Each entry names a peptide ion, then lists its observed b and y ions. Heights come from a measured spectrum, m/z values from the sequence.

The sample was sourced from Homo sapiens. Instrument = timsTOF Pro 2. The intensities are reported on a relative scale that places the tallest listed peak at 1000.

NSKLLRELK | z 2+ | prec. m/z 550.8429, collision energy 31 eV
389.239/904 (y3)
545.341/904 (y4)
658.425/832 (y5)
712.446/783 (b6)
771.509/289 (y6)
841.489/578 (b7)
954.573/1000 (b8)

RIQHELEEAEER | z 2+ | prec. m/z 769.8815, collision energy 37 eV
304.162/1000 (y2)
398.251/716 (b3)
504.241/648 (y4)
535.310/307 (b4)
633.284/989 (y5)
664.353/500 (b5)
762.326/511 (y6)
875.411/625 (y7)
906.479/693 (b7)
1004.453/989 (y8)
1035.522/693 (b8)
1141.512/886 (y9)
1235.601/841 (b10)
1269.571/261 (y10)
1382.655/523 (y11)

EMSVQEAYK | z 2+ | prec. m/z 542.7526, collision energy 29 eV
310.176/278 (y2)
381.213/325 (y3)
510.256/225 (y4)
638.314/654 (y5)
737.383/466 (y6)
824.415/1000 (y7)
955.455/236 (y8)

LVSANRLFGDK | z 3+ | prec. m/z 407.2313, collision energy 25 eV
319.161/403 (y3)
425.233/766 (y7(2+))
466.230/371 (y4)
504.267/621 (y9(2+))
553.801/1000 (y10(2+))
579.314/395 (y5)
735.415/419 (y6)
849.458/419 (y7)
920.495/314 (y8)
1007.527/210 (y9)

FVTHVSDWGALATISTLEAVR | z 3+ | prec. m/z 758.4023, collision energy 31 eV
345.224/526 (y3)
474.267/474 (y4)
495.285/933 (y9(2+))
530.803/459 (y10(2+))
550.762/674 (b10(2+))
584.319/200 (b5)
587.346/452 (y11(2+))
587.351/481 (y5)
607.304/682 (b11(2+))
642.822/1000 (b12(2+))
651.375/333 (y13(2+))
671.351/319 (b6)
688.399/370 (y6)
693.346/682 (b13(2+))
749.888/792 (b14(2+))
775.431/948 (y7)
786.378/393 (b7)
888.515/222 (y8)
989.563/393 (y9)
1029.479/296 (b9)
1060.600/333 (y10)
1100.516/415 (b10)
1173.684/170 (y11)
1213.600/185 (b11)
1284.637/333 (b12)
1385.685/259 (b13)

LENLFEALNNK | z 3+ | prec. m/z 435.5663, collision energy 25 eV
357.177/479 (b3)
375.199/835 (y3)
470.261/918 (b4)
559.320/301 (y5)
688.362/521 (y6)
835.431/1000 (y7)
948.515/589 (y8)

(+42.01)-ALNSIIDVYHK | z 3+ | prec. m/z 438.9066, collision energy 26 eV
284.172/78 (y2)
341.182/132 (b3)
387.711/382 (y6(2+))
447.235/545 (y3)
487.769/304 (y8(2+))
544.790/473 (y9(2+))
546.303/226 (y4)
601.332/188 (y10(2+))
661.330/489 (y5)
774.414/1000 (y6)
887.499/426 (y7)
974.531/72 (y8)
1088.573/141 (y9)

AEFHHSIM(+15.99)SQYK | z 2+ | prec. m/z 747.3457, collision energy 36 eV
485.214/118 (b4)
525.267/906 (y4)
622.273/847 (b5)
672.302/412 (y5)
709.305/624 (b6)
822.389/529 (b7)
872.418/1000 (y7)
969.425/271 (b8)
1009.477/847 (y8)
1056.457/741 (b9)
1184.515/541 (b10)
1347.579/318 (b11)

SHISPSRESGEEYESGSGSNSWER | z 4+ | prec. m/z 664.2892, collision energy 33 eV
338.182/644 (b3)
461.704/930 (y8(2+))
490.241/473 (y3)
533.731/403 (y10(2+))
584.273/1000 (b11(2+))
609.299/488 (b6)
648.794/628 (b12(2+))
691.316/248 (y5)
730.326/744 (b13(2+))
778.348/395 (y6)
794.847/589 (b14(2+))
835.369/481 (y7)
838.363/504 (b15(2+))
910.390/380 (b17(2+))
922.401/403 (y8)
979.423/434 (y9)
982.417/349 (b19(2+))
1066.455/326 (y10)
1167.539/178 (b11)
1195.497/403 (y11)
1240.515/70 (b23(2+))

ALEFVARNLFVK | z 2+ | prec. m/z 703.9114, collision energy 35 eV
246.181/750 (y2)
314.171/100 (b3)
393.250/680 (y3)
461.239/590 (b4)
560.308/410 (b5)
620.377/150 (y5)
776.478/370 (y6)
787.446/120 (b7)
847.515/430 (y7)
901.489/830 (b8)
946.583/530 (y8)
1014.573/1000 (b9)
1093.652/530 (y9)
1161.641/390 (b10)
1222.694/510 (y10)
1260.710/400 (b11)

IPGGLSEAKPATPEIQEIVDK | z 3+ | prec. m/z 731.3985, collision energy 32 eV
511.287/217 (b11(2+))
525.303/54 (b6)
535.790/243 (y9(2+))
561.811/323 (b12(2+))
586.314/237 (y10(2+))
670.359/146 (y12(2+))
674.859/180 (b14(2+))
725.383/157 (b8)
731.393/1000 (y6)
731.401/989 (b15(2+))
844.477/114 (y7)
853.478/123 (b9)
877.962/157 (y16(2+))
934.504/163 (y17(2+))
963.015/123 (y18(2+))
966.028/134 (b19(2+))
973.520/131 (y8)
991.526/337 (y19(2+))
1023.541/151 (b20(2+))
1040.052/166 (y20(2+))
1070.573/91 (y9)
1242.658/51 (y11)
1339.710/183 (y12)